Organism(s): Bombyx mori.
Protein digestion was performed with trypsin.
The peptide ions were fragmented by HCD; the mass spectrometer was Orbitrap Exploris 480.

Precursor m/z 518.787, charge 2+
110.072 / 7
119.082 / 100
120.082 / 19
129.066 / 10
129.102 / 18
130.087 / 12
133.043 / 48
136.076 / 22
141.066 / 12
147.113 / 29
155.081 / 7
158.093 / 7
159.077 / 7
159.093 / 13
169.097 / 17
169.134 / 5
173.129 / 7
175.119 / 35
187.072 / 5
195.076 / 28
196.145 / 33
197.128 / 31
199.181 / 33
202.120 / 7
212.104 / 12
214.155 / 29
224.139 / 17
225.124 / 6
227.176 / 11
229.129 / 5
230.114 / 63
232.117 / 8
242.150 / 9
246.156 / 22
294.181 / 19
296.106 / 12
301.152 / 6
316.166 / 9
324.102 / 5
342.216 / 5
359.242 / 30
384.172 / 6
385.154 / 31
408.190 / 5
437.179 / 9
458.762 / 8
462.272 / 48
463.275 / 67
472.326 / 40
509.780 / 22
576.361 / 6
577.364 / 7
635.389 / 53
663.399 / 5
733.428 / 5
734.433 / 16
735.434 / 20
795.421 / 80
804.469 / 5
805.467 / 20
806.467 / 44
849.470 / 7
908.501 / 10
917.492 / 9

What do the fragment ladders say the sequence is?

The neutral mass calculated from the precursor m/z 518.787 and charge 2+ is 1035.559 Da.

y fragments, read from the C-terminus, starting with one water and one proton (19.018):
y1 175.119: +156.101 = R
y2 246.156: +71.037 = A
y3 359.242: +113.086 = L/I
y4 472.326: +113.084 = L/I
y5 635.389: +163.063 = Y
y6 795.421: +160.032 = C(+57.02)
y7 908.501: +113.080 = L/I
Final y -> MH+: 128.07 = Q

For the matched peptide, QLC(cam)YLLAR, the calculated mass is 1035.554 Da. Caveat: nothing in these steps tells L from I.

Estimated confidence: 99%
Interpreted peaks: 133.043 (C(cam) immonium) | 136.076 (Y immonium) | 158.093 (y1-17) | 175.119 (y1) | 214.155 (a2) | 224.139 (b2-18) | 225.124 (b2-17) | 229.129 (y2-17) | 242.150 (b2) | 246.156 (y2) | 342.216 (y3-17) | 359.242 (y3) | 384.172 (b3-18) | 385.154 (b3-17) | 472.326 (y4) | 509.780 (prec-18^2+) | 635.389 (y5) | 795.421 (y6) | 908.501 (y7)